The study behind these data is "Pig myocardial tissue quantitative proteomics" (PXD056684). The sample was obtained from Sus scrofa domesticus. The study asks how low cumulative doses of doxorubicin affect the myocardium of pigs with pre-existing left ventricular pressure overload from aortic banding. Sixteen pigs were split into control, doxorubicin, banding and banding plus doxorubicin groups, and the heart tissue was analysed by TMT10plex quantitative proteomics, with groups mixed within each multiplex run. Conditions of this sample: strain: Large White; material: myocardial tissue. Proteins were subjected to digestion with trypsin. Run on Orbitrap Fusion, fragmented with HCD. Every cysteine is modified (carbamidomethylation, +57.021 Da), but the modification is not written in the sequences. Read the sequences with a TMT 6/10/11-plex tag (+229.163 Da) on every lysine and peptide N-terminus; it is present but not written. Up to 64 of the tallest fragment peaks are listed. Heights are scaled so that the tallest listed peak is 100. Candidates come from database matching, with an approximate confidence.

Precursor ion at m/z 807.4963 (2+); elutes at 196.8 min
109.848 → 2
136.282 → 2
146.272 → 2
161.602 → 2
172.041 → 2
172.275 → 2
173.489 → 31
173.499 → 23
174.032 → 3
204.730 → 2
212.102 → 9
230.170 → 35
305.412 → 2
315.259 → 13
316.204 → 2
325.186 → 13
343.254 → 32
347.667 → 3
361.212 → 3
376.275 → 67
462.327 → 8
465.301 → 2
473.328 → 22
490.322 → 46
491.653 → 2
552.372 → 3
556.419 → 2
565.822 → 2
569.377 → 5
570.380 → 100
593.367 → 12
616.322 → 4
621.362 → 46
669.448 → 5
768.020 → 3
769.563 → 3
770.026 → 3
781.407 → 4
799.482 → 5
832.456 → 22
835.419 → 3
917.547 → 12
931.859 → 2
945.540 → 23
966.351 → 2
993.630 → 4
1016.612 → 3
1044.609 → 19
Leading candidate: LFMPNLVPPK
Est. probability: 0.99
Molecular formula: C72[13C]8H130N14[15N]2O16S; Error: -0.0 ppm; Backbone bonds with an ion: 8 of 9; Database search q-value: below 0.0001; Organism: Sus scrofa; Precursor neutral mass: 1612.978 Da; Order not shown by the fragments: P4-N5
Fragment assignments: {"y_3+": 570.380, "y_1+": 376.275, "b_2+": 490.322, "b_3+": 621.362, "intact tag": 230.170, "b_1+": 343.254, "b_6+": 945.540, "y_2+": 473.328, "b_5+": 832.456, "b_7+": 1044.609, "a_1+": 315.259, "internal-PNL": 325.186, "a_6+": 917.547, "a_3+": 593.367, "internal-PN": 212.102, "a_2+": 462.327, "y_4+": 669.448, "y_7+": 993.630, "a_7+": 1016.612, "y_3-H2O+": 552.372}